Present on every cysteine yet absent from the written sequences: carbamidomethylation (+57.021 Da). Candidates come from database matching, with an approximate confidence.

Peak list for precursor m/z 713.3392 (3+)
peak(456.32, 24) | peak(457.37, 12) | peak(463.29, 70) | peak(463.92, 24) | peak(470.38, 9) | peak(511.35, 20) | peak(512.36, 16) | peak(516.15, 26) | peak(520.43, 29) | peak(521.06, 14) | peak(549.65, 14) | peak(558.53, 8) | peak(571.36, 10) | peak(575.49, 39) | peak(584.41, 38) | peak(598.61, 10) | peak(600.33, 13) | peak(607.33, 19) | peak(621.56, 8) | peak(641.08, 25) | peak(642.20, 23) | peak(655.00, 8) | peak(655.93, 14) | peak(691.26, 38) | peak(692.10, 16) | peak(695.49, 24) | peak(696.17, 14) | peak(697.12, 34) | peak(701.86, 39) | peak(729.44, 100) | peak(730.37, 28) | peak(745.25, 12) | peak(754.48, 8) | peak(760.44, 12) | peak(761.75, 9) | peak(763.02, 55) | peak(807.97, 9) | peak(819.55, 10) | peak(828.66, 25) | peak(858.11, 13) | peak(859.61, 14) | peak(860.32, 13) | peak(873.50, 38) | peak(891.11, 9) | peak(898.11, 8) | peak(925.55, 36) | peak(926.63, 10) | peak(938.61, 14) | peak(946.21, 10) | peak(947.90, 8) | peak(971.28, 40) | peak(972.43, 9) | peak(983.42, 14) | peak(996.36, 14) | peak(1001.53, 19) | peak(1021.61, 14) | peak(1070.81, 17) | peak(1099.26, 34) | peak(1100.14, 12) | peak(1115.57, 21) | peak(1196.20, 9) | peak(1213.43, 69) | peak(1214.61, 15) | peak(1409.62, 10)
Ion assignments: {"456.32": "y4", "571.36": "y5", "729.44": "y7", "828.66": "y8", "925.55": "y9", "463.29": "y9++", "520.43": "y10++", "584.41": "y11++", "641.08": "y12++", "763.02": "y14++", "819.55": "y15++", "858.11": "b7", "971.28": "b8", "1099.26": "b9", "1213.43": "b10", "655.93": "b11++", "996.36": "b18++", "575.49": "y11-H2O++", "516.15": "b5-H3PO4", "760.44": "b7-H3PO4", "873.50": "b8-H3PO4", "1001.53": "b9-H3PO4", "1115.57": "b10-H3PO4", "558.53": "b10-H3PO4++", "898.11": "b17-H3PO4++", "1409.62": "b12 or y13", "730.37": "y7 M+1", "926.63": "y9 M+1", "972.43": "b8 M+1", "1100.14": "b9 M+1", "1214.61": "b10 M+1"}
Interpretation: AFDS[Phospho]LDEIQNPVGTDPLVK, 99%
Mods: phosphorylation on S4
Elemental formula: C91H145N22O35P
Monoisotopic mass: 2136.9980 Da
Mass error: -1.1 ppm
Backbone bonds with an ion: 11 of 18

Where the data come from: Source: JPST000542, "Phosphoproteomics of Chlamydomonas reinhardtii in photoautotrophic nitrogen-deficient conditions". Conditions of this sample: organism: Chlamydomonas reinhardtii; material: cells; genotype: tar1-1 mutant; medium: photoautotrophic, nitrogen-deficient, air with 5% CO2. Cleaved with trypsin. Instrument for these spectra: LTQ Orbitrap. Fragment m/z values are accurate only to about 0.5.